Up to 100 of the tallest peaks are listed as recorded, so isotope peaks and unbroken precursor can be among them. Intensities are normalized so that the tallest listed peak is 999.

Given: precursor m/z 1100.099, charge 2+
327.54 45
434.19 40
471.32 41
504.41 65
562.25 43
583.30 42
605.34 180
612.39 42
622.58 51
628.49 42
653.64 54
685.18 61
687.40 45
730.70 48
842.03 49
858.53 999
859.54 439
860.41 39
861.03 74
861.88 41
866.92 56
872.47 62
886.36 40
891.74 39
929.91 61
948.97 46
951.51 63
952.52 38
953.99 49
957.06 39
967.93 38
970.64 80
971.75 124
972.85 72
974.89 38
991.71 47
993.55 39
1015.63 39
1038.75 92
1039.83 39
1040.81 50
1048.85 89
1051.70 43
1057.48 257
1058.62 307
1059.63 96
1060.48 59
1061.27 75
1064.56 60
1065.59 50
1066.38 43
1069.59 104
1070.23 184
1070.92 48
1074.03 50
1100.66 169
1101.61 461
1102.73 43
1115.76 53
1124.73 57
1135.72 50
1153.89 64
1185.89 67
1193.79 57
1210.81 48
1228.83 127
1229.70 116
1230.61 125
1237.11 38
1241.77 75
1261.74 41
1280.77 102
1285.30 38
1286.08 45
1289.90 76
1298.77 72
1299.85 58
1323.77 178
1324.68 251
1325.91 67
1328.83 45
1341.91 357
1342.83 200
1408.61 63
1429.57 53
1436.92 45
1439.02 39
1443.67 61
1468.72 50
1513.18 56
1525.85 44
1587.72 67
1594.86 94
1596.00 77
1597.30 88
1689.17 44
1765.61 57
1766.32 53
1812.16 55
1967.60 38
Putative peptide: NIIVATGSDVK[+43.0058]SLPGVTIDEK - 0.90
Matched intensity: 43% | Measured neutral mass: 2198.183 Da | Order taken from the database: N1-T6, G7-D9, P14-V16, I18-K21
Peaks accounted for:
y4	504.41
y5	605.34
b6	612.39
y6-NH3	687.40
y8	858.53
y8 13C	859.54
b10	970.64
y9	971.75
y9 13C	972.85
y10	1058.62
y10 13C	1059.63
b11-NH3	1124.73
b12	1228.83
y11	1229.70
b13-H2O	1323.77
b13-NH3	1324.68
y12	1328.83
b13	1341.91
b13 13C	1342.83
b16	1594.86
b16 13C	1596.00

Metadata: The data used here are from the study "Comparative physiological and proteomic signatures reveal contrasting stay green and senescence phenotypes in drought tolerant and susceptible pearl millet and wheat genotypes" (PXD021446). Species in the dataset: Triticum aestivum and [Pennisetum] glaucum subsp. monodii. Sample details: extract: total protein, SDS-PAGE pre-fractionated, in-gel tryptic digest. Enzyme used for proteolysis: trypsin. The instrument in this experiment was LTQ Orbitrap Elite; ions were fragmented by CID. Expect fragment mass errors of up to 0.5 m/z.